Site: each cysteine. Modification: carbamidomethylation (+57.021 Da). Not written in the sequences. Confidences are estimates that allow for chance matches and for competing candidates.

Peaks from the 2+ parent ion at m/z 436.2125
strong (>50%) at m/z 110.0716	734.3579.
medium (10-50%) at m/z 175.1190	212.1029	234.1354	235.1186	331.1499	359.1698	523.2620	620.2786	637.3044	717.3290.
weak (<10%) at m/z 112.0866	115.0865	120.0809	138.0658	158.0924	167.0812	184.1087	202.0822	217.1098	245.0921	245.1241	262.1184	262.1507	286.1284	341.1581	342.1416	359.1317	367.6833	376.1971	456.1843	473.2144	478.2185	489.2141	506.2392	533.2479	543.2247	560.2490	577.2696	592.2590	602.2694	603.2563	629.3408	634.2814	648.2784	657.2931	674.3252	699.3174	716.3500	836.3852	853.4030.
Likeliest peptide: HPNFNSR (prob. 99%)
Modifications: none
Chemical formula: C37H54N14O11
Monoisotopic mass: 870.4096 Da
Mass error: +0.9 ppm
Backbone bonds with an ion: 6 of 6
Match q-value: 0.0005
Order not shown by the fragments: none
Peak identities: immonium H 110.0716, immonium R-NH3 112.0866, immonium F 120.0809, y1-NH3 158.0924, y1 175.1190, PN-CO internal 184.1087, NS internal 202.0822, PN internal 212.1029, b2-H2O 217.1098, b2 235.1186, y2-NH3 245.1241, NF internal 262.1184, y2 262.1507, b3-H2O 331.1499, y3-NH3 359.1698, y6++ 367.6833, y3 376.1971, PNFN internal 473.2144, b4-H2O 478.2185, y4-NH3 506.2392, y4 523.2620, PNFNS internal 560.2490, b5-H2O 592.2590, y5-NH3 620.2786, y5 637.3044, y6-H2O 716.3500, y6-NH3 717.3290, y6 734.3579

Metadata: Sample species: Mus musculus. Experimental condition: material: small intestine-derived extracellular vesicles; treatment: high-fat diet; extract: ultracentrifugation and sucrose cushion EV pellet. Peptides were generated by digestion with trypsin. Data acquired on Q Exactive HF.